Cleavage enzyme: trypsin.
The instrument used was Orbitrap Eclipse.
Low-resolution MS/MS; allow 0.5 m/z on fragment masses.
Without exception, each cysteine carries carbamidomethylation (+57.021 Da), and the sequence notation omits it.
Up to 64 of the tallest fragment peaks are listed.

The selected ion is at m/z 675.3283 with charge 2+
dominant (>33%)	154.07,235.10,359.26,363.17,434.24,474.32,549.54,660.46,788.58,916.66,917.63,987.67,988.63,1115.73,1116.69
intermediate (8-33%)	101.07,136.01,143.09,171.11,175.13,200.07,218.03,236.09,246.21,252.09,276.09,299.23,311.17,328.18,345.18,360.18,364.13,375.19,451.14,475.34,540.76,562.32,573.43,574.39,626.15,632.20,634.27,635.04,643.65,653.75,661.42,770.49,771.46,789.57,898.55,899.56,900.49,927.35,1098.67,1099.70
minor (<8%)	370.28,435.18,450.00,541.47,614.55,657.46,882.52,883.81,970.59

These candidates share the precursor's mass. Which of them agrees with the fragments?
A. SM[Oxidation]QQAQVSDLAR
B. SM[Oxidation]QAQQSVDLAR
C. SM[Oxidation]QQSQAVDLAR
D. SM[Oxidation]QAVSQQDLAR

B = SM[Oxidation]QAQQSVDLAR.

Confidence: very high
Identified fragments:
987.67	y9
916.66	y8
660.46	y6
788.58	y7
1115.73	y10
235.10	b2
363.17	b3
474.32	y4
988.63	y9 M+1
359.26	y3
1116.69	y10 M+1
434.24	b4
917.63	y8 M+1
789.57	y7 M+1
573.43	y5
175.13	y1
771.46	y7-NH3
661.42	y6 M+1
246.21	y2
475.34	y4 M+1
898.55	y8-H2O
562.32	b5
770.49	y7-H2O
360.18	y3 M+1
632.20	y11^2+
574.39	y5 M+1
364.13	b3 M+1
345.18	b3-H2O
970.59	y9-NH3
435.18	b4 M+1
450.00	y8-H2O^2+